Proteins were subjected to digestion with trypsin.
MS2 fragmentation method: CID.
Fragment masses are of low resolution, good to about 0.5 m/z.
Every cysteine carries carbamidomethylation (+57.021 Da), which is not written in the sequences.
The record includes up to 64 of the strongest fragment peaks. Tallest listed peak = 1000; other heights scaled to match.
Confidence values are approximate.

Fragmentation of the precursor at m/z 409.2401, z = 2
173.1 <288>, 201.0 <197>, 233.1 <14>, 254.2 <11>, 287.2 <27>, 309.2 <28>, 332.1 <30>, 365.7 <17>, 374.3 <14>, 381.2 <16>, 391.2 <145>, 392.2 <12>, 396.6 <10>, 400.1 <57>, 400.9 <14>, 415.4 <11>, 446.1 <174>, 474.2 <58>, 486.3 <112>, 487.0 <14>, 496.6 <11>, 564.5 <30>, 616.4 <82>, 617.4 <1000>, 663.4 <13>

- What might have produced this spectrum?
  #1 SLMAFLK[+8.0142] (confident)

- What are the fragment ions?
  486.3: y_4; 617.4: y_5; 309.2: y_5 2+; 201.0: b_2; 332.1: b_3; 663.4: b_6; 173.1: a_2

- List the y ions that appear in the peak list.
  y4 and y5.

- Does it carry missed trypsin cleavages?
  None.

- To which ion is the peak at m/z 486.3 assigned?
  The ion observed at m/z 486.3 is y_4. It represents the last 4 residues (AFLK), charge 1+.